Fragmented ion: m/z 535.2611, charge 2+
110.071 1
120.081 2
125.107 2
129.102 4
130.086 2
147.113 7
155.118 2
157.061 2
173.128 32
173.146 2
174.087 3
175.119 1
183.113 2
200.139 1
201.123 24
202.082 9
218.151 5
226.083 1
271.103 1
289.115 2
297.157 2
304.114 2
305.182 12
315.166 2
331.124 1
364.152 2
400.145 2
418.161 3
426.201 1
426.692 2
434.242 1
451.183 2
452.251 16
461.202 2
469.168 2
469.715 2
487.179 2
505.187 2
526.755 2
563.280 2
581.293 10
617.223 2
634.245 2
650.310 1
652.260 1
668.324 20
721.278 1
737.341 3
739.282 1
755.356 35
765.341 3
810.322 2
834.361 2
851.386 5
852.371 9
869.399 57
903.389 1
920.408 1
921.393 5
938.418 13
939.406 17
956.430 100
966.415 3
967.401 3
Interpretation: ISNSSEFSAK
Estimated confidence: 0.99
PTMs: none | Calculated mass: 1068.5088 Da | Precursor mass error: -1.0 ppm | Explained intensity: 89% | Stretches of unproven order: none
Fragment matches: 120.081 -> immonium F; 129.102 -> y1-H2O; 130.086 -> y1-NH3; 147.113 -> y1; 173.128 -> a2; 174.087 -> internal SN-CO; 183.113 -> b2-H2O; 200.139 -> y2-H2O; 201.123 -> b2; 202.082 -> internal SN; 218.151 -> y2; 271.103 -> internal SNS-H2O; 289.115 -> internal SNS; 297.157 -> b3-H2O; 304.114 -> internal SSE; 305.182 -> y3; 315.166 -> b3; 364.152 -> internal SEF; 426.201 -> y8-H2O++; 426.692 -> y8-NH3++; 434.242 -> y4-H2O; 451.183 -> internal SSEF; 452.251 -> y4; 469.715 -> y9-H2O++; 563.280 -> y5-H2O; 581.293 -> y5; 650.310 -> y6-H2O; 668.324 -> y6; 737.341 -> y7-H2O; 755.356 -> y7; 765.341 -> b7; 834.361 -> b8-H2O; 851.386 -> y8-H2O; 852.371 -> b8; 869.399 -> y8; 938.418 -> y9-H2O; 939.406 -> y9-NH3; 956.430 -> y9

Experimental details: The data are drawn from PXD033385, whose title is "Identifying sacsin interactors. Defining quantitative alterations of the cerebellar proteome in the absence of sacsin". The study's record names Homo sapiens and Mus musculus. The digestion used trypsin. The peptide ions were fragmented by HCD.